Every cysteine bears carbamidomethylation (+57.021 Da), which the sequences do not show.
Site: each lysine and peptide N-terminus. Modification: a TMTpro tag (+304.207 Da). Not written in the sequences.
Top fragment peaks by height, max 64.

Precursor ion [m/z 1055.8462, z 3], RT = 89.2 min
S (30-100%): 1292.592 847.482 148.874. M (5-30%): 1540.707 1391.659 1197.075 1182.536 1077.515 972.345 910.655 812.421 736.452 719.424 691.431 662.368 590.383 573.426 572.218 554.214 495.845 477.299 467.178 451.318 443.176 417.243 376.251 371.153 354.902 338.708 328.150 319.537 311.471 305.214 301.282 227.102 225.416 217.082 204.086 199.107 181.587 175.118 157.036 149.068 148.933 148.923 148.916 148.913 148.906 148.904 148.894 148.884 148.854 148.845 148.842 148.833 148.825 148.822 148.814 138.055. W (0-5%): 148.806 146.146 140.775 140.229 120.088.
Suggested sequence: ATLEQPETDEVEQVSESNSIEELER (90%)
Calculated mass: 3164.5169 Da; Cleavages seen: 9 of 24; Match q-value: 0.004; Organism: Mus musculus; Precursor neutral mass: 3164.517 Da
Annotated peaks:
175.118  y1
305.214  intact tag
328.150  int(PET)
376.251  b1
417.243  y3
443.176  int(PETD)
477.299  b2
572.218  int(PETDE)
590.383  b3
691.431  a4
719.424  b4
847.482  b5
1292.592  y11
1391.659  y12

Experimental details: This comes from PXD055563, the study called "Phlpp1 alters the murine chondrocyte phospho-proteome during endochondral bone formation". The sample was taken from Mus musculus. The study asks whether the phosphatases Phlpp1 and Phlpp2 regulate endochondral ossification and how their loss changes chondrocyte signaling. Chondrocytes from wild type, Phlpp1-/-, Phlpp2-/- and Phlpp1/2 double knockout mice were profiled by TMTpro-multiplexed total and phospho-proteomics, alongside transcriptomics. The proteins had been digested by trypsin. Data were collected on Orbitrap Fusion Lumos.